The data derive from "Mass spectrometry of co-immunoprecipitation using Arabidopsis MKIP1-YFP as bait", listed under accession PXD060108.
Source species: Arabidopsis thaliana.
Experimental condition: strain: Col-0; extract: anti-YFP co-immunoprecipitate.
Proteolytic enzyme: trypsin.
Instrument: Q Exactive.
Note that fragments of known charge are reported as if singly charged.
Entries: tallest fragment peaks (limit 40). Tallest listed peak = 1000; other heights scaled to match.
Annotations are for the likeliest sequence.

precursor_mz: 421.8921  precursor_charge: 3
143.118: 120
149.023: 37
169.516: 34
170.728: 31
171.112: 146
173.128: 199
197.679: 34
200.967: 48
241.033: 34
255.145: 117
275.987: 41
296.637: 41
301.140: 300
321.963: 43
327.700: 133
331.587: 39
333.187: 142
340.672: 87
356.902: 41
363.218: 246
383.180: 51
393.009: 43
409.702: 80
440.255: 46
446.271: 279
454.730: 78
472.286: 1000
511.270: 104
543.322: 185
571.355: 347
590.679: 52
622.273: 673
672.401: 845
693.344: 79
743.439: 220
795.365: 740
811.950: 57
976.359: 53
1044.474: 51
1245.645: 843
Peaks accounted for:
m/z 795.37: y7
m/z 622.27: b5
m/z 446.27: y4
m/z 543.32: y5
m/z 333.19: y3
m/z 511.27: y9²⁺
m/z 454.73: y8²⁺
Top candidate: EIIIDVPLASR with a calcium ion in place of two protons (+37.947 Da) (unlocalised) - strong
Measured neutral mass: 1262.654 Da